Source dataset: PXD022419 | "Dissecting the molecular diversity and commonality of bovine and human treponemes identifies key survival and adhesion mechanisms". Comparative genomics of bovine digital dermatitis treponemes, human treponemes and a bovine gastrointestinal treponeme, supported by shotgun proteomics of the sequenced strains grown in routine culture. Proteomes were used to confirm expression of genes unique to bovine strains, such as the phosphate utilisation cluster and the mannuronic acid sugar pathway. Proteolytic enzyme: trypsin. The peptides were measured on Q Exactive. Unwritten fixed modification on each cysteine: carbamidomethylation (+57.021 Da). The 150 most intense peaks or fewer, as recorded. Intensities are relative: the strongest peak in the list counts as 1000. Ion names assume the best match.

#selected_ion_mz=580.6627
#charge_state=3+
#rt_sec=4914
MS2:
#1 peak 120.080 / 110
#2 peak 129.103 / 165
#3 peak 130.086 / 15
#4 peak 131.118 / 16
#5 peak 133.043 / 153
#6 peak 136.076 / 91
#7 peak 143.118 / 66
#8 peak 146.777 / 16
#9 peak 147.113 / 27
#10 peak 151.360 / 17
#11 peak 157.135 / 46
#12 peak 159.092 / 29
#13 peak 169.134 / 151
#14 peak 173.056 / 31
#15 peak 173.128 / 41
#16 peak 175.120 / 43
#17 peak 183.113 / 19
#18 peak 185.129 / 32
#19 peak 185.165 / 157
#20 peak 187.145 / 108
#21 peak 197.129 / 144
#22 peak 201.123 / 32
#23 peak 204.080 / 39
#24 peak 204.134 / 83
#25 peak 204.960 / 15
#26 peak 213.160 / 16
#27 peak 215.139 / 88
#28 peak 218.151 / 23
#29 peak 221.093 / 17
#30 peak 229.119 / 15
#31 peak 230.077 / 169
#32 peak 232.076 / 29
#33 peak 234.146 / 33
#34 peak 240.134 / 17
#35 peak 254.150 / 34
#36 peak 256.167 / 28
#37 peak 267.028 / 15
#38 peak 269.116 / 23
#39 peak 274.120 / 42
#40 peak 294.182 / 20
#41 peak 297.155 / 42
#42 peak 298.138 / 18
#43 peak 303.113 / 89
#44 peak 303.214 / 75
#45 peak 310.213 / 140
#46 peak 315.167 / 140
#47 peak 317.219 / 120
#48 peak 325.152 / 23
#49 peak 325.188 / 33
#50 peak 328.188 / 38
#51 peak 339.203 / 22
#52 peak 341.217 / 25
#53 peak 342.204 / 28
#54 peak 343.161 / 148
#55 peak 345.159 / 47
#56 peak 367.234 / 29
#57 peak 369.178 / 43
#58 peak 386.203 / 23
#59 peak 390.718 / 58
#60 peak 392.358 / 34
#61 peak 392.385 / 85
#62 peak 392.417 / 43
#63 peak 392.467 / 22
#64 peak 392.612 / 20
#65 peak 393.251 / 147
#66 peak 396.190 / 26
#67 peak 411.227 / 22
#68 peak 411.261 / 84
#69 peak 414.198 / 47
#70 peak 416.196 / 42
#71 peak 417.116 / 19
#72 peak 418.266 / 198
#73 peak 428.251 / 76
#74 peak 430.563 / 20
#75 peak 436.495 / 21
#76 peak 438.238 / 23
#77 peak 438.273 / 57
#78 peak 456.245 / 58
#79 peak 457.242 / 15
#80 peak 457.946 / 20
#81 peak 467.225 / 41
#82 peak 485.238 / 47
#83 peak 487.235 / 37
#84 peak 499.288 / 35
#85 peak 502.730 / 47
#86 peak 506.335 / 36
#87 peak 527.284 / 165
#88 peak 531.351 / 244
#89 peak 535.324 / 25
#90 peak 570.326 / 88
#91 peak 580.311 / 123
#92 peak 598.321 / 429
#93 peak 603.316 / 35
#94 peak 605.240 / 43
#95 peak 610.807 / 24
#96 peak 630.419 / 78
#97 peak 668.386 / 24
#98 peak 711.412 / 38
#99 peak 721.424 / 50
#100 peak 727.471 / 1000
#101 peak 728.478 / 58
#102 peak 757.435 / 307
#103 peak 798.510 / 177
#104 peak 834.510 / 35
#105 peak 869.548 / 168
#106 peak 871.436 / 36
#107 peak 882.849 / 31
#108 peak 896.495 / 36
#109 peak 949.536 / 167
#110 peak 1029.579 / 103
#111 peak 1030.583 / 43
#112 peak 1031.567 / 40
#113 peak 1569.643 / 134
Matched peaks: 147.11 [y1], 204.13 [y2], 317.22 [y3], 418.27 [y4], 531.35 [y5], 630.42 [y6], 727.47 [y7], 798.51 [y8], 869.55 [y9], 1029.58 [y10], 173.06 [b2], 230.08 [b3], 343.16 [b4], 456.25 [b5], 527.28 [b6], 598.32 [b7], 711.41 [b8], 871.44 [b9], 129.10 [y1-H2O], 130.09 [y1-NH3], 201.12 [y4-NH3++], 325.15 [b4-H2O], 438.24 [b5-H2O], 315.17 [a4], 428.25 [a5], 499.29 [a6], 570.33 [a7], 157.14 [internal-IA-CO], 169.13 [internal-PV-CO], 185.13 [internal-IA], 185.17 [internal-VL-CO], 187.15 [internal-LT-CO], 197.13 [internal-PV], 204.08 [internal-CA-CO], 213.16 [internal-VL], 215.14 [internal-LT], 232.08 [internal-CA], 240.13 [internal-AAP], 256.17 [internal-IAA], 274.12 [internal-IC], 303.11 [internal-CAA], 310.21 [internal-PVL], 339.20 [internal-AAPV], 341.22 [internal-GGII], 345.16 [internal-AIC], 411.26 [internal-PVLT], 416.20 [internal-AAIC], 133.04 [immonium C(cam)], 728.48 [y7 iso1], 1030.58 [y10 iso1]
Candidate: N(deam)GGIIAAICAAPVLTLGK [firm]
Mods: deamidation on N1
Formula: C77H134N20O23S
Observed mass: 1738.966 Da